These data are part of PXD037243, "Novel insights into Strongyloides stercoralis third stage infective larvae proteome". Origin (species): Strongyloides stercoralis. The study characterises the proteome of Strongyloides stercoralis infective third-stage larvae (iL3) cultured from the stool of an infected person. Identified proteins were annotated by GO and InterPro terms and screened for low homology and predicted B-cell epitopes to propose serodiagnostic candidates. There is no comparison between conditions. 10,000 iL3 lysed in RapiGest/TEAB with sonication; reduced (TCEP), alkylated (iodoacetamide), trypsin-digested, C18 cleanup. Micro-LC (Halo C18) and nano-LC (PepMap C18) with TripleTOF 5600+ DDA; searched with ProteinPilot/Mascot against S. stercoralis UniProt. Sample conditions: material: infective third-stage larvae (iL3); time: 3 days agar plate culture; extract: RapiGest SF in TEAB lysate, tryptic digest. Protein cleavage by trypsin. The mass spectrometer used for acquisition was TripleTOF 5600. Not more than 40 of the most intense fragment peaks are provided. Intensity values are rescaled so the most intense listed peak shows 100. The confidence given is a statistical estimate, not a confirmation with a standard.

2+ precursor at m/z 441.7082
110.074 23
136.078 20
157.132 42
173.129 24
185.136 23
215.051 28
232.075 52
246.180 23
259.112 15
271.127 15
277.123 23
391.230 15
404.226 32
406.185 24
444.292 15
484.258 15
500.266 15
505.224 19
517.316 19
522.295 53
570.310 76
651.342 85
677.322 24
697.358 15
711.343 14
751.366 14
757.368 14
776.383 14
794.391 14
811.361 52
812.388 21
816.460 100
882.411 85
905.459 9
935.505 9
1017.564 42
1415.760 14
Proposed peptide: AC[Carbamidomethyl]EFEVK [95%]
Explained intensity: 26%
Organism: Strongyloides stercoralis
Neutral mass: 881.402 Da
Stretches of unproven order: F4-E5, V6-K7
Assignments:
- 246.180: y2
- 522.295: y4
- 651.342: y5
- 811.361: y6
- 406.185: y6^2
- 232.075: b2